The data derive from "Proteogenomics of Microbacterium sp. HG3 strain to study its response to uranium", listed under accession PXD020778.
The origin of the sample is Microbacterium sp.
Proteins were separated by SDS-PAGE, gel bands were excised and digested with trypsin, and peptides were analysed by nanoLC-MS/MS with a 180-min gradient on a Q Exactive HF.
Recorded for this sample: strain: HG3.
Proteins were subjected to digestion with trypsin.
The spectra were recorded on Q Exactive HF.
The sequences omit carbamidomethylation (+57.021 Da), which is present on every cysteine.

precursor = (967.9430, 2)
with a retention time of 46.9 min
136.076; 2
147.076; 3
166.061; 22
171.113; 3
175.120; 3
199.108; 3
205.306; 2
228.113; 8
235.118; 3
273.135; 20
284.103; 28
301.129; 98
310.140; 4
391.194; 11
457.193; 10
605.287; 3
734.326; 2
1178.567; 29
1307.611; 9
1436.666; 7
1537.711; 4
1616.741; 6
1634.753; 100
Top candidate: YHPTEEPSFIEVDSER
Chance of being right: 0.99
Not ruled out: none found
Calculated monoisotopic mass: 1933.8694 Da; Precursor mass error: +1.1 ppm; Intensity explained: 83%; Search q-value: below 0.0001; Observed mass: 1933.871 Da; Order not fixed by the main ion series: Y1-H2, P7-I10, V12-D13, S14-E15
Assignments:
175.120 y1
391.194 y3
605.287 y5
734.326 y6
1178.567 y10
1307.611 y11
1436.666 y12
1537.711 y13
1634.753 y14
301.129 b2
1616.741 y14-H2O
273.135 a2
171.113 internal PT-CO
199.108 internal PT
235.118 internal HP
457.193 internal PTEE
136.076 imm Y